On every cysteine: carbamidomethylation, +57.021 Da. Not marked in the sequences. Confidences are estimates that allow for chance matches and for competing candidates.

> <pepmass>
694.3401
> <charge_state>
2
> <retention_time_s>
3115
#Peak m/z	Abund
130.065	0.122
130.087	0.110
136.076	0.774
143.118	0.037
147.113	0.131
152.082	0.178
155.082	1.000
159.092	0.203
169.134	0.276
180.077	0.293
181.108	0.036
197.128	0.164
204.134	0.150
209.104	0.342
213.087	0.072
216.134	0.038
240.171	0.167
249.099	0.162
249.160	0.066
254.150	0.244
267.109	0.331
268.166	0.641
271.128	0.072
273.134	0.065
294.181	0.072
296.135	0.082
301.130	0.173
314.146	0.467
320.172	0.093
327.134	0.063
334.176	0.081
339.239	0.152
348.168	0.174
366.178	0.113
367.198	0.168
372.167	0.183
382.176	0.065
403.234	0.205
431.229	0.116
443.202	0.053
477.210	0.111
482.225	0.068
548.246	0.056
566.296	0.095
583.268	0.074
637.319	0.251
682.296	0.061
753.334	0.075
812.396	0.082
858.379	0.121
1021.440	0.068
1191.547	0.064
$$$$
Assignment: VPGLYYFAYHAS - high
Modifications: none; Formula: C69H90N14O17; Matched intensity: 39%; Protein: Adiponectin A (C1QB, F7BUV8); Protein positions: 163-174; Protein's organism: Equus caballus
Annotated peaks:
imm(Y)	136.08
a2	169.13
b2	197.13
b3	254.15
int PGL	268.17
y3-H2O	296.14
y3	314.15
int GLY	334.18
int AYH	372.17
int YFA	382.18
int PGLY	431.23
int AYHA	443.20
y4	477.21
y5	548.25
y7	858.38
y8	1021.44
y10	1191.55

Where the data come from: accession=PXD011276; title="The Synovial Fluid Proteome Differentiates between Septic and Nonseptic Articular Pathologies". organism=Equus caballus. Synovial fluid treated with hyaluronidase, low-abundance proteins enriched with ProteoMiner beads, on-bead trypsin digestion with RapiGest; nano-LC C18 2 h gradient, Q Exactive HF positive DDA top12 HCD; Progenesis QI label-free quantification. The sample: material: synovial fluid; health: osteoarthritis; extract: ProteoMiner low-abundance protein enrichment, on-bead tryptic digest. Proteolysis: trypsin.